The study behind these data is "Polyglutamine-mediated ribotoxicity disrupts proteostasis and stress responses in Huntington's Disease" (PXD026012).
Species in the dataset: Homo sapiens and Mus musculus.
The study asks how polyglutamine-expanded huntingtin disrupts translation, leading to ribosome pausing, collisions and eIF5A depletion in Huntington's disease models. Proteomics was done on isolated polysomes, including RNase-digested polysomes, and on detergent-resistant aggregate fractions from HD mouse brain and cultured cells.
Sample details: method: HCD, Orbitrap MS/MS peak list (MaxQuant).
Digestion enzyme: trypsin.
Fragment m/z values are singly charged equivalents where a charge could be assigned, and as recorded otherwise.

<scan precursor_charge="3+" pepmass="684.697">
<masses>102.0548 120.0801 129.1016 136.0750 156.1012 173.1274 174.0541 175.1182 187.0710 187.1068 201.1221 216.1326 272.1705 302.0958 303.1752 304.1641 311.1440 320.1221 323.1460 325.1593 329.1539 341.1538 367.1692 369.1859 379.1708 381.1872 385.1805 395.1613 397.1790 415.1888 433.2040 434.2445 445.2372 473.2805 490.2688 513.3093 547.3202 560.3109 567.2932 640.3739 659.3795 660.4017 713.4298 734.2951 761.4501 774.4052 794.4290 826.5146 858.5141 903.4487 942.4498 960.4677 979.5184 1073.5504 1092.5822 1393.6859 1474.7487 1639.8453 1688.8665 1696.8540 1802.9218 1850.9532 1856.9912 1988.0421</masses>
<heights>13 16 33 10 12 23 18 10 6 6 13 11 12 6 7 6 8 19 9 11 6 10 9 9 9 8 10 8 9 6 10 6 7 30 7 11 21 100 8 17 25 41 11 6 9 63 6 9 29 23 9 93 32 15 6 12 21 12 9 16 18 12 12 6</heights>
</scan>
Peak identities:
  175.1182 y1+ +R
  303.1752 y2+ +Q
  473.2805 y4+ +GL
  560.3109 y5+ +S
  659.3795 y6+ +V
  774.4052 y7+ +D
  903.4487 y8+ +E
  960.4677 y9+ +G
  1073.5504 y10+ +I
  216.1326 b2+ +SK
  547.3202 b5+ +FAL
  660.4017 b6+ +I
  761.4501 b7+ +T
  979.5184 b8+ +W[Dioxidation]
  1393.6859 b12+
  942.4498 y9-H2O+
  1474.7487 b13-H2O+
  187.0710 internal-GE
  187.1068 internal-VS
  302.0958 internal-GED
  320.1221 internal-TW[Dioxidation]
  433.2040 internal-ITW[Dioxidation]
  102.0548 immonium E
  120.0801 immonium F
Top candidate: SKFALITW[Dioxidation]IGEDVSGLQR - 90%
Bonds covered: 13 of 17 | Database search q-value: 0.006 | Species: Mus musculus